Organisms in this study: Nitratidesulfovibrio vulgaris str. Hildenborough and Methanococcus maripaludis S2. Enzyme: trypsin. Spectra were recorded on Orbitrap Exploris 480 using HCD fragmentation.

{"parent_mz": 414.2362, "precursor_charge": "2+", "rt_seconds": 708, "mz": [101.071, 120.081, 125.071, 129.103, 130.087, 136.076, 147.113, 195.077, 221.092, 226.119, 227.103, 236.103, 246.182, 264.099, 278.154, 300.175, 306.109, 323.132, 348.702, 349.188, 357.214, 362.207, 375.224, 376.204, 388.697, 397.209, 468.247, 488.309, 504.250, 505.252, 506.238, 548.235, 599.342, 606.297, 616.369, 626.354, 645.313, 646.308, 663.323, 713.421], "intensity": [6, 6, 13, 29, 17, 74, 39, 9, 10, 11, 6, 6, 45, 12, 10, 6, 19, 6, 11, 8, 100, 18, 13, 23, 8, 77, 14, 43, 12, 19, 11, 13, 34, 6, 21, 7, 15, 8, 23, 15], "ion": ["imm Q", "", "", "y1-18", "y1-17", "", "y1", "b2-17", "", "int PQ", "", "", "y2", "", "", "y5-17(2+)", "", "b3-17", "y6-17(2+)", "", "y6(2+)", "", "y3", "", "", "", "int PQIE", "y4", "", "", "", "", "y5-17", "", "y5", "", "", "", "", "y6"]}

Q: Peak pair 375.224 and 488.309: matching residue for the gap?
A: Observed 113.085, residue mass 113.084, matched to leucine or isoleucine (L/I).

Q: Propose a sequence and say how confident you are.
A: NPQIEVK (99%)